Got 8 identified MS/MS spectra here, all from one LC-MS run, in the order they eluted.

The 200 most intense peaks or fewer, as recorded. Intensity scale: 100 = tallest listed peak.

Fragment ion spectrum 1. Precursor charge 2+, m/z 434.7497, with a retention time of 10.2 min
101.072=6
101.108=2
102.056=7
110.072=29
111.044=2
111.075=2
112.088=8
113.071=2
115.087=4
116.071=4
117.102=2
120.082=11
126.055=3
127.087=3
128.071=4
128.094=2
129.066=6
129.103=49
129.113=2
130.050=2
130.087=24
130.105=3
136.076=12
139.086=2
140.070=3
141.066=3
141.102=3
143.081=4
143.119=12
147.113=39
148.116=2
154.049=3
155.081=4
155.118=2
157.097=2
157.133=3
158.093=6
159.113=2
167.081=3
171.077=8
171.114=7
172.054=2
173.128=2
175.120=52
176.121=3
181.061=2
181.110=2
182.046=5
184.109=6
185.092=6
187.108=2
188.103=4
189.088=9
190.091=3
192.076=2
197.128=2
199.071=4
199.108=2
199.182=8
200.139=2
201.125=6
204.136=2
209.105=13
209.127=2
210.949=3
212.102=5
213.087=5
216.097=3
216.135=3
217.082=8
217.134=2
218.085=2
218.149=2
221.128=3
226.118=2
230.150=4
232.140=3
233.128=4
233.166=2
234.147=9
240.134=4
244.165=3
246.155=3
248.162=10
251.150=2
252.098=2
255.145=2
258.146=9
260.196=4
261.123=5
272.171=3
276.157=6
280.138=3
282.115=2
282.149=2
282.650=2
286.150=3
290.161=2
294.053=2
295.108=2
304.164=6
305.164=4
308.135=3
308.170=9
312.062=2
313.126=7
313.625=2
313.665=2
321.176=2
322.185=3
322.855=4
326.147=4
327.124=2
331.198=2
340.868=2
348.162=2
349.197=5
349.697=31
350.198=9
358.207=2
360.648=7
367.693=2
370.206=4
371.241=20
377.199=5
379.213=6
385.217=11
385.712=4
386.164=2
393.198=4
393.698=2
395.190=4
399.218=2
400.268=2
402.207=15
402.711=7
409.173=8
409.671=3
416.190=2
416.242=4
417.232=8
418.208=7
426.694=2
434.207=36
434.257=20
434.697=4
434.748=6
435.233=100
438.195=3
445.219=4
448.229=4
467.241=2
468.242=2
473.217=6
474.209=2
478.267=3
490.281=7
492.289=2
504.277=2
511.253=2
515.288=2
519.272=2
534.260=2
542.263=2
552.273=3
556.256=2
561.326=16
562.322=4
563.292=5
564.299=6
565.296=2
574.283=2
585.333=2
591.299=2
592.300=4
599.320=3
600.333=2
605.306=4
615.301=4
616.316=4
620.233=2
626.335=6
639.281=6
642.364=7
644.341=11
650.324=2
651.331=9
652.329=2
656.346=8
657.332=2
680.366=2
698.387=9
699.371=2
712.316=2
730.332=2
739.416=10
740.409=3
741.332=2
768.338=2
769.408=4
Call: VAHALTEK
Posterior probability: 99%
Error: +3.9 ppm; Source protein: T-complex protein 1 subunit gamma (CCT3, P49368); Precursor neutral mass: 867.485 Da
What each peak is: imm(K) = 101.108, imm(E) = 102.056, imm(H) = 110.072, imm(H) isotope = 111.075, y1-H2O = 129.103, y1-NH3 = 130.087, a2 = 143.119, y1 = 147.113, y1 isotope = 148.116, b2 = 171.114, y2-H2O = 258.146, y2 = 276.157, b3-H2O = 290.161, b3 = 308.170, y6++ = 349.697, y6++ isotope = 350.198, y3 = 377.199, b4 = 379.213, y7++ = 385.217, prec++ = 434.748, y4 = 490.281, b5 = 492.289, y5 = 561.326, y6-H2O = 680.366, y6 = 698.387, y7 = 769.408

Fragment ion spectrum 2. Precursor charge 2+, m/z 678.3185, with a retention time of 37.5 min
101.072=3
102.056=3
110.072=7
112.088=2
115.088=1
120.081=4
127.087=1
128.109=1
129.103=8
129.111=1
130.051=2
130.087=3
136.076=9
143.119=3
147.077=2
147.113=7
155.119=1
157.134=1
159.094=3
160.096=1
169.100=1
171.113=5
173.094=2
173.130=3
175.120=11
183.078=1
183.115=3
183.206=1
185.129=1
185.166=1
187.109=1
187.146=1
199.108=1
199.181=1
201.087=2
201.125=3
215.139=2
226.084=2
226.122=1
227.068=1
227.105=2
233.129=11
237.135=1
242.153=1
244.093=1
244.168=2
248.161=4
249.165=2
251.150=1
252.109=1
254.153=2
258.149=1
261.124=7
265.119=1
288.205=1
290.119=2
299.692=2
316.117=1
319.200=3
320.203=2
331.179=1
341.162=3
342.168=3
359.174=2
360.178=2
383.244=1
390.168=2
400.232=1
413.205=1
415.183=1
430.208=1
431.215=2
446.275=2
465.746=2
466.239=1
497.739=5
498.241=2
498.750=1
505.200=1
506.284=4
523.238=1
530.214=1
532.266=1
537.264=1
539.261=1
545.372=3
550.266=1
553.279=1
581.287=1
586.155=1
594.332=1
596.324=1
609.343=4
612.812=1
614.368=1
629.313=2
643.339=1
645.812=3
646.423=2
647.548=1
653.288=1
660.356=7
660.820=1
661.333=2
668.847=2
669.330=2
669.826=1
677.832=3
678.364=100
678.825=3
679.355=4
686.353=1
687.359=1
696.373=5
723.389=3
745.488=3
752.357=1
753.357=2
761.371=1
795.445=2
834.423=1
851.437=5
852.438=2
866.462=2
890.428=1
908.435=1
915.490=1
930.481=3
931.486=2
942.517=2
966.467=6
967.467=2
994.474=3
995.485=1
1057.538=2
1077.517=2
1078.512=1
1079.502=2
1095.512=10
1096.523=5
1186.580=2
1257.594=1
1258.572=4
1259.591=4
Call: PYEDQNYSALR
Posterior probability: 99%
Error: +5.2 ppm; Source protein: Calpain-5 (CAPN5, O15484); Precursor neutral mass: 1354.622 Da
What each peak is: imm(Q) = 101.072, imm(E) = 102.056, imm(R-NH3) = 112.088, imm(Y) = 136.076, y1 = 175.120, a2 = 233.129, b2 = 261.124, y2 = 288.205, b3 = 390.168, y4 = 446.275, b4 = 505.200, y9-H2O++ = 539.261, y5 = 609.343, y6 = 723.389, y7-NH3 = 834.423, y7 = 851.437, y7 isotope = 852.438, y8 = 966.467, y8 isotope = 967.467, y9-H2O = 1077.517, y9-H2O isotope = 1078.512, y9 = 1095.512, y9 isotope = 1096.523, y10 = 1258.572

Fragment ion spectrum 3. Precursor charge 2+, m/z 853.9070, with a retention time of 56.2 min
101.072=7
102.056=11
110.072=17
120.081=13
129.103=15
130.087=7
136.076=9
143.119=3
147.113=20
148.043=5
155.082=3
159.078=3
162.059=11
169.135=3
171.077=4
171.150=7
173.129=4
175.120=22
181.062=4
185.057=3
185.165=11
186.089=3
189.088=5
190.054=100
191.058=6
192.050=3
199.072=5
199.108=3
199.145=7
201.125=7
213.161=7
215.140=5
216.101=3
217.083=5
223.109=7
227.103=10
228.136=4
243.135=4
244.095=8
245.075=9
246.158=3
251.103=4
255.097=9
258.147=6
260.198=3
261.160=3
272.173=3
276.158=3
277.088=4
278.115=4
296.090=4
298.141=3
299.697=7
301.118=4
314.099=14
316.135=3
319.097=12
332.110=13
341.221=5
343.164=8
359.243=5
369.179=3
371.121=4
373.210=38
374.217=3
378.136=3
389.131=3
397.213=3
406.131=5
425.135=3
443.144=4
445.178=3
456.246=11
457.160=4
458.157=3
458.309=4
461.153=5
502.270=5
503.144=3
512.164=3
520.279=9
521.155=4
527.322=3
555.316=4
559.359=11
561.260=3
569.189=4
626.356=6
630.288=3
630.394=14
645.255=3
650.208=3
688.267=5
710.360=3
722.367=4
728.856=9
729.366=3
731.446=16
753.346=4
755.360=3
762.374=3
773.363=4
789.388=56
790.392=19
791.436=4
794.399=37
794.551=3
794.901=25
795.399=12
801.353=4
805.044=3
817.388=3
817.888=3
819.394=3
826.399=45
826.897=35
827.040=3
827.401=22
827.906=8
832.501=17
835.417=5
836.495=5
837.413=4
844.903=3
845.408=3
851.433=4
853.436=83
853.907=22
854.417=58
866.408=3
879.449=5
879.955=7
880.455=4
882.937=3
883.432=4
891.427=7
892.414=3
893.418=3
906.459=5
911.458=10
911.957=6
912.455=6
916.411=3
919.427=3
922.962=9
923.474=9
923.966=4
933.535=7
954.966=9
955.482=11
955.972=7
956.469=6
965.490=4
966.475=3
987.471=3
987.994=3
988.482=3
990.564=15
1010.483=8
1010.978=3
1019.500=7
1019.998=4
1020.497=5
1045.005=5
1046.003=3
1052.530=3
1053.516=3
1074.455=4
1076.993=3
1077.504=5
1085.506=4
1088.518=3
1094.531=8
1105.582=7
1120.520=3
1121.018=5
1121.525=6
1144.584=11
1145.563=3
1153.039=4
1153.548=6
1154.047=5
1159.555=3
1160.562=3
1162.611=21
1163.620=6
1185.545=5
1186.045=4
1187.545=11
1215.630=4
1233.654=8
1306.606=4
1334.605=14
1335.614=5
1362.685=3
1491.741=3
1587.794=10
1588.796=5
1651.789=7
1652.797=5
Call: SYGQDHLDTGLFPEK
Posterior probability: 99%
Error: +2.7 ppm; Source protein: Sodium-dependent multivitamin transporter (SLC5A6, Q9Y289); Precursor neutral mass: 1705.799 Da
What each peak is: imm(Q) = 101.072, imm(E) = 102.056, imm(H) = 110.072, imm(F) = 120.081, y1-H2O = 129.103, y1-NH3 = 130.087, imm(Y) = 136.076, y1 = 147.113, a2 = 223.109, b2 = 251.103, y2-H2O = 258.147, y2 = 276.158, y3 = 373.210, y3 isotope = 374.217, y4-H2O = 502.270, y4 = 520.279, b6 = 688.267, y13++ = 728.856, a7 = 773.363, y7 = 791.436, b7 = 801.353, prec-H2O++ = 844.903, prec-H2O++ isotope = 845.408, prec++ = 853.907, y8 = 906.459, b10 = 1074.455, b11 = 1187.545, a12 = 1306.606, b12 = 1334.605, b12 isotope = 1335.614

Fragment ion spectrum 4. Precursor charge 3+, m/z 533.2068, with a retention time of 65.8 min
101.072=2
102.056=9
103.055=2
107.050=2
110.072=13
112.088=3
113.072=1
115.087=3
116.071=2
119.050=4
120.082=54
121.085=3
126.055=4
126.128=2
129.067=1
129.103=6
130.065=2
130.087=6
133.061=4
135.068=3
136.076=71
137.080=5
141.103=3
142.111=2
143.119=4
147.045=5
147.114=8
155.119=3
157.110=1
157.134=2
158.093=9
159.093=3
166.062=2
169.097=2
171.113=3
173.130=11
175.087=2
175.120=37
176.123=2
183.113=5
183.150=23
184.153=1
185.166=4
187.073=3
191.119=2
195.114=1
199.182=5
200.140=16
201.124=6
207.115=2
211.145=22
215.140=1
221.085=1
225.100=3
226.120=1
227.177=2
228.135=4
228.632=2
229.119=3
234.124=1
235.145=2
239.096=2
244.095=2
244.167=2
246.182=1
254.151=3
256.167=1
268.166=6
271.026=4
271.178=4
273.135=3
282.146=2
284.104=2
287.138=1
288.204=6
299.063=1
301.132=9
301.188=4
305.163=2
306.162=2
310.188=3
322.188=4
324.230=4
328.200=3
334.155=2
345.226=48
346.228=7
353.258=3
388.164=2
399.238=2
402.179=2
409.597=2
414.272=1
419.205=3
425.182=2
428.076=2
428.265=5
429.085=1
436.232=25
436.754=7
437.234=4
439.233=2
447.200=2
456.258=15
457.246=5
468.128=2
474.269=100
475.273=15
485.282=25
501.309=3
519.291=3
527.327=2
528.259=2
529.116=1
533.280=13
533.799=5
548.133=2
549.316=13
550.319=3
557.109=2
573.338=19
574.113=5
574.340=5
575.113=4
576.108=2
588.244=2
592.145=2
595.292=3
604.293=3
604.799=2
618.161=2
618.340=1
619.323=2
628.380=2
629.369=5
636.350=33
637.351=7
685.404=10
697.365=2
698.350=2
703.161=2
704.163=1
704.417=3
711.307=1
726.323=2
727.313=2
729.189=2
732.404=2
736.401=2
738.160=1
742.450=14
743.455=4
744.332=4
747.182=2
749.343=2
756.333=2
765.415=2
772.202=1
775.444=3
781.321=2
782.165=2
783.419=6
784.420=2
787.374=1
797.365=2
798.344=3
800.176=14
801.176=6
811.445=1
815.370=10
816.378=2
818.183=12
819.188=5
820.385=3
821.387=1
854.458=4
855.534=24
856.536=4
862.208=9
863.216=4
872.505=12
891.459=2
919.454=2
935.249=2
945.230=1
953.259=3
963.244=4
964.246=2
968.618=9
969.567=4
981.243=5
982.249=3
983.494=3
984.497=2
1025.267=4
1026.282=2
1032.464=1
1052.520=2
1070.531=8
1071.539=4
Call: DQGTYEDYVEGLR plus an iron(III) ion in place of three protons (+52.911 Da), site not determined
Posterior probability: 90%
Source protein: Myosin light polypeptide 6 (MYL6, P60660); Precursor neutral mass: 1596.599 Da
What each peak is: imm(Q) = 101.072, imm(E) = 102.056, imm(R-NH3) = 112.088, imm(Y) = 136.076, imm(Y) isotope = 137.080, y1-H2O = 157.110, y1-NH3 = 158.093, y1 = 175.120, y1 isotope = 176.123, y4-H2O++ = 228.632, b2 = 244.095, y2-NH3 = 271.178, int. QGT = 287.138, y2 = 288.204, y3-NH3 = 328.200, y3 = 345.226, y3 isotope = 346.228, y4-H2O = 456.258, y4-NH3 = 457.246, y4 = 474.269, y4 isotope = 475.273, y5 = 573.338, y5 isotope = 574.340, y6 = 736.401, b6 = 747.182, b7 = 862.208, b7 isotope = 863.216, b8 = 1025.267

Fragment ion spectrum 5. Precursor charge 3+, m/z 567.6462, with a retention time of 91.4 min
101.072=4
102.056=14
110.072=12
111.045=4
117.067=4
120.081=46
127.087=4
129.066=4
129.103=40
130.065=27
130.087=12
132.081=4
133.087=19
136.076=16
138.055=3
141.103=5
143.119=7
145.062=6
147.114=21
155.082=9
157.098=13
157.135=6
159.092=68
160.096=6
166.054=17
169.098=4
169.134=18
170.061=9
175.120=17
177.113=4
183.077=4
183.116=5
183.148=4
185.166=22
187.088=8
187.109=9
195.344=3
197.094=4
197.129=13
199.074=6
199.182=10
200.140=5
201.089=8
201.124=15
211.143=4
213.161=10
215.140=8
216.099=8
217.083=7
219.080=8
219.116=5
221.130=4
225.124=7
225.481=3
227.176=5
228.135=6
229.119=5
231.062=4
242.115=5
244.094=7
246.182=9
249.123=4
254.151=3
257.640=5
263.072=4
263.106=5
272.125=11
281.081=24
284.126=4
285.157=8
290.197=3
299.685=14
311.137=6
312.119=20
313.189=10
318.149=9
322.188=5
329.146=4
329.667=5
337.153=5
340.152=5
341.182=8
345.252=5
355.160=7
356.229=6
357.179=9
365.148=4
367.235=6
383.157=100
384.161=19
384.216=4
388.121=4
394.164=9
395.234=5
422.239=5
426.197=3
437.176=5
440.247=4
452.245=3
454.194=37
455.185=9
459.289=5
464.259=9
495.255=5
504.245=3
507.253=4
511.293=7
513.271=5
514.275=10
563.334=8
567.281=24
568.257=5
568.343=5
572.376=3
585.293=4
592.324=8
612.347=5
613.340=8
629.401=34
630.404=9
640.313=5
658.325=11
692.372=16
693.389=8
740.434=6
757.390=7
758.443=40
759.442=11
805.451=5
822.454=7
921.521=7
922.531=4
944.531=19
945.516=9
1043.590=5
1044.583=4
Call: SGPVVAM(+15.99)VWEGLNVVK
Posterior probability: 99%
Error: +11.8 ppm; Precursor neutral mass: 1699.917 Da
What each peak is: imm(E) = 102.056, a2 = 117.067, y1-H2O = 129.103, y1-NH3 = 130.087, b2 = 145.062, y1 = 147.114, imm(W) = 159.092, imm(W) isotope = 160.096, b3 = 242.115, y2 = 246.182, int. GPV = 254.151, int. GLN = 285.157, a4 = 313.189, int. VAM(+15.99) = 318.149, b4 = 341.182, y3 = 345.252, int. PVVA = 367.235, b5-H2O = 422.239, b5 = 440.247, y4 = 459.289, y8-NH3++ = 464.259, b6 = 511.293, int. PVVAM(+15.99) = 514.275, y5 = 572.376, int. PVVAM(+15.99)V = 613.340, y6 = 629.401, y6 isotope = 630.404, b7-H2O = 640.313, b7 = 658.325, y7-H2O = 740.434, b8 = 757.390, y7 = 758.443, y7 isotope = 759.442, y8 = 944.531, y9 = 1043.590

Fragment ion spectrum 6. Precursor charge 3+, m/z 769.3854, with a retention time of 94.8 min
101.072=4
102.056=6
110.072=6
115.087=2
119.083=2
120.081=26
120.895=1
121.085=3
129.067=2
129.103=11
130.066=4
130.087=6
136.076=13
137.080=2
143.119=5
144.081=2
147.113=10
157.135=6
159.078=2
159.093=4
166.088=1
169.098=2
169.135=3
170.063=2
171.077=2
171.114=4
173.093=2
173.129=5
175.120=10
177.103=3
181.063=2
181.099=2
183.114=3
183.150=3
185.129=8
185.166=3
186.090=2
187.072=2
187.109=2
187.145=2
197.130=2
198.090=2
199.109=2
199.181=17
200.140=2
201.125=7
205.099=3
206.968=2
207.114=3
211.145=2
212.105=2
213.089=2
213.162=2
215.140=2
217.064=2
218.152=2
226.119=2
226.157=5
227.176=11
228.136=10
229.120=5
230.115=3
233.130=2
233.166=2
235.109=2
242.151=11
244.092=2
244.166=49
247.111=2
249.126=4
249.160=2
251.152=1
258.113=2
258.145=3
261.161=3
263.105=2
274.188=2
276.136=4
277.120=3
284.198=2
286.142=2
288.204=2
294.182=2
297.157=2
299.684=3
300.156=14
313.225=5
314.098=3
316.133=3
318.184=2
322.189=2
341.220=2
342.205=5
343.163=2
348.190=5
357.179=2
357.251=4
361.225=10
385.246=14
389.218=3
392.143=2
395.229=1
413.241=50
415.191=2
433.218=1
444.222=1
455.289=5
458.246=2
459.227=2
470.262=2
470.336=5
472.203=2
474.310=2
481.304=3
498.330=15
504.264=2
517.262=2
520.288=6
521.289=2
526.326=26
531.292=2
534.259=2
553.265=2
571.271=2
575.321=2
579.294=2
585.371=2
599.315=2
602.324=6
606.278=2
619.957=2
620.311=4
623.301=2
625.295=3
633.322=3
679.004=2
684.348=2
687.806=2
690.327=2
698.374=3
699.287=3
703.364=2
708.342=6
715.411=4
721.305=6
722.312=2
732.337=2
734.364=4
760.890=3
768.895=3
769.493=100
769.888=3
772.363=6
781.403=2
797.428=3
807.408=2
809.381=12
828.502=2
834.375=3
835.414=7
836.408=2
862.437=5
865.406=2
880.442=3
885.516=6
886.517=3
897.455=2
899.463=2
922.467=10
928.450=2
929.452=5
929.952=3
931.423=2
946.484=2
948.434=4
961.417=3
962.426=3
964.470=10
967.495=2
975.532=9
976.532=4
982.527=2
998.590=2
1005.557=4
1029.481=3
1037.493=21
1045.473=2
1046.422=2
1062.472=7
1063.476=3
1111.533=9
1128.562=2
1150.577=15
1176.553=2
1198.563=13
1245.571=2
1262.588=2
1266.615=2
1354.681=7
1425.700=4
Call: ILGADLDVVM(+15.99)SLNNLDEESNK picked at isotope +1
Posterior probability: 90%
Source protein: NADPH--cytochrome P450 reductase (POR, P16435); Precursor neutral mass: 2305.134 Da (M+1 peak)
What each peak is: imm(E) = 102.056, y1-H2O = 129.103, y1-NH3 = 130.087, y1 = 147.113, y3-NH3++ = 166.088, a2 = 199.181, b2 = 227.176, y4-H2O++ = 230.115, y2 = 261.161, b3 = 284.198, y3 = 348.190, y4-H2O = 459.227, b5 = 470.262, y5 = 606.278, b7 = 698.374, y6 = 721.305, y6 isotope = 722.312, b8 = 797.428, y7 = 834.375, y8 = 948.434, y9 = 1062.472, y9 isotope = 1063.476, y11-NH3 = 1245.571, y11 = 1262.588

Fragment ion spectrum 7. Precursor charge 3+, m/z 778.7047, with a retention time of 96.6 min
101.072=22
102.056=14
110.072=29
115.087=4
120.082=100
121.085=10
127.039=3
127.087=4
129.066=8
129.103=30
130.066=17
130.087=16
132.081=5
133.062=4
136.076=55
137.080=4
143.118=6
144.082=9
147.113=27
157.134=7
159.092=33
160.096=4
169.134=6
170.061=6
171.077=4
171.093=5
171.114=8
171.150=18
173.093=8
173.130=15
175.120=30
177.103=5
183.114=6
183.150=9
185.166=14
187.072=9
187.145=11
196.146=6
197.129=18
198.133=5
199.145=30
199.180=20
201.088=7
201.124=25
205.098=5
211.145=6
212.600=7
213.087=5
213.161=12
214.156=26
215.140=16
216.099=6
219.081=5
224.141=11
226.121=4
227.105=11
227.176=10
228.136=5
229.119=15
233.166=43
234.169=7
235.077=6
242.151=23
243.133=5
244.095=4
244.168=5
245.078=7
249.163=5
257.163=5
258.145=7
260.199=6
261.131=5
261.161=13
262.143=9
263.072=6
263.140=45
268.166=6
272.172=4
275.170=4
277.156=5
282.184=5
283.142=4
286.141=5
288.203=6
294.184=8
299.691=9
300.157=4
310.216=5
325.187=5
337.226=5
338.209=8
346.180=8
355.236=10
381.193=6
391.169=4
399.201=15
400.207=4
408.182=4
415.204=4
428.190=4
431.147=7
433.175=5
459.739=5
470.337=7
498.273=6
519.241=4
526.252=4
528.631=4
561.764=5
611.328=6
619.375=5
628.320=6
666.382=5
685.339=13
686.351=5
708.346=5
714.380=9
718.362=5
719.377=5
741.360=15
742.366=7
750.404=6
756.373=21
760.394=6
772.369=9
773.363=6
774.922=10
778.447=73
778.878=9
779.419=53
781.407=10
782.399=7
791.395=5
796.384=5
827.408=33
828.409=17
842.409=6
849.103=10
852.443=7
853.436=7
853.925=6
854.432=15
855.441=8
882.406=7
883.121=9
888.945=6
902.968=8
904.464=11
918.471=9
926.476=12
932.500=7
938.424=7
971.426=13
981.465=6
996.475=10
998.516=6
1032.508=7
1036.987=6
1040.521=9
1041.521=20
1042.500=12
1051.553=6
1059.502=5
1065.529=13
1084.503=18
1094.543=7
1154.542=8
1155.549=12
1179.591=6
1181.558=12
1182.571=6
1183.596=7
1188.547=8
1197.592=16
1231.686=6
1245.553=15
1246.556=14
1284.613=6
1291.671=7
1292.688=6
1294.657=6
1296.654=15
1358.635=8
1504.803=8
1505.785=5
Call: IFGEDEVELM(+15.99)NWLNEVHDK picked at isotope +1
Posterior probability: 90%
Close rivals: IFGEDEVELM(+15.99)N(+0.98)WLNEVHDK (5%)
Deamidation and a 13C precursor both add about 1 Da.
Source protein: Dystonin (DST, Q03001); Precursor neutral mass: 2333.092 Da (M+1 peak)
What each peak is (top candidate): imm(E) = 102.056, imm(H) = 110.072, imm(F) = 120.082, imm(F) isotope = 121.085, y1-H2O = 129.103, y1-NH3 = 130.087, y1 = 147.113, imm(W) = 159.092, imm(W) isotope = 160.096, a2 = 233.166, a2 isotope = 234.169, b2 = 261.161, y2 = 262.143, y3-H2O = 381.193, y3 = 399.201, y3 isotope = 400.207, y4 = 498.273, y6 = 741.360, y6 isotope = 742.366, y12++ = 772.369, y7 = 854.432, y7 isotope = 855.441, b9 = 1032.508, y17++ = 1036.987, y8 = 1040.521, y8 isotope = 1041.521, y9 = 1154.542, y9 isotope = 1155.549

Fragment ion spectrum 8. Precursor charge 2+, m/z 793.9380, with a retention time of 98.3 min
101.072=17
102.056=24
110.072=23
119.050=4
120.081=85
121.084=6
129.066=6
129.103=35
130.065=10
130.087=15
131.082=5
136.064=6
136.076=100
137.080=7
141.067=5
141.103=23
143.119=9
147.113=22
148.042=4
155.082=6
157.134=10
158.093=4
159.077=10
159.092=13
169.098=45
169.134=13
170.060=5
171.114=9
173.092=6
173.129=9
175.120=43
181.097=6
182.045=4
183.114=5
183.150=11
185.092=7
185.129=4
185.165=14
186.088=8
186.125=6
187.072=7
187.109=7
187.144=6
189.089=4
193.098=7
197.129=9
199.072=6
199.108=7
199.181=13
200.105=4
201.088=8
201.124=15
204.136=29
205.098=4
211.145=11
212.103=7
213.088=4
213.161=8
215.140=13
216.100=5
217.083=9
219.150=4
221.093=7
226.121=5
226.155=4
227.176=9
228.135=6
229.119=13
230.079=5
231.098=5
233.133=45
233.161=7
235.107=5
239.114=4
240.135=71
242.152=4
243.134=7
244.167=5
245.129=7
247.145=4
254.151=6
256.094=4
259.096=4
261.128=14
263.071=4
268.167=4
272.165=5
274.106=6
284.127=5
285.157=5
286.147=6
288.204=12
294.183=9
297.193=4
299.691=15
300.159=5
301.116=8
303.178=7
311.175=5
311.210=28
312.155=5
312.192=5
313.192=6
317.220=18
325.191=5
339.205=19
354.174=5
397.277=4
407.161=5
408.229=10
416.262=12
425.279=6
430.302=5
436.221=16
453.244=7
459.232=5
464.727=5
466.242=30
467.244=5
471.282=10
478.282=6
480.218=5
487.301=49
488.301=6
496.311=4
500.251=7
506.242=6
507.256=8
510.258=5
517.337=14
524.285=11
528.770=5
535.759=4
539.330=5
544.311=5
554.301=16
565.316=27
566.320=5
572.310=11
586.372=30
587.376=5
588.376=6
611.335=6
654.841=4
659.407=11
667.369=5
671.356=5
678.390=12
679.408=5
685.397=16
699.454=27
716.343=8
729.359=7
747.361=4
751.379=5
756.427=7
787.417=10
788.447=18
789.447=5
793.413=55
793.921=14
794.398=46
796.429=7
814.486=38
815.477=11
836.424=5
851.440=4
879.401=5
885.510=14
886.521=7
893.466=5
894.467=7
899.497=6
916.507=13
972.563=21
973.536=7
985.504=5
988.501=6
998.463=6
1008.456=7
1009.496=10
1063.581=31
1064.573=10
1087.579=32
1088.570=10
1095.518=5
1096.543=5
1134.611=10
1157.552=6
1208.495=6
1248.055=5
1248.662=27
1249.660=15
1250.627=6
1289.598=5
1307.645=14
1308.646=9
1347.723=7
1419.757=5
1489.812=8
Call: PAAVNAFQEAASLLGK
Posterior probability: 99%
Error: +9.5 ppm; Source protein: Nuclear autoantigenic sperm protein (NASP, P49321); Precursor neutral mass: 1585.861 Da
What each peak is: imm(Q) = 101.072, imm(E) = 102.056, imm(F) = 120.081, imm(F) isotope = 121.084, y1-H2O = 129.103, y1-NH3 = 130.087, a2 = 141.103, y1 = 147.113, b2 = 169.098, y2-H2O = 186.125, y2-NH3 = 187.109, y2 = 204.136, b3 = 240.135, int. AAV = 242.152, int. AVN = 285.157, a4 = 311.210, y3 = 317.220, b4 = 339.205, y4 = 430.302, b5-NH3 = 436.221, b5 = 453.244, b6-NH3 = 507.256, y5 = 517.337, b6 = 524.285, y6 = 588.376, y7 = 659.407, b7 = 671.356, y8 = 788.447, y8 isotope = 789.447, y9-NH3 = 899.497, y9 = 916.507, y10 = 1063.581, y11 = 1134.611, b12 = 1157.552, y12 = 1248.662, y12 isotope = 1249.660, y13 = 1347.723, y15 = 1489.812

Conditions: Organism of origin: Homo sapiens. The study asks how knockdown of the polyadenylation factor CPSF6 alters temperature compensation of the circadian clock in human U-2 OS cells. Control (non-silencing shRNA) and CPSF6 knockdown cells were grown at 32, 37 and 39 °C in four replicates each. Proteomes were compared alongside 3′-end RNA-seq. Sample conditions: strain: U-2 OS; material: cells. Protease: trypsin. Setup: Q Exactive HF, HCD.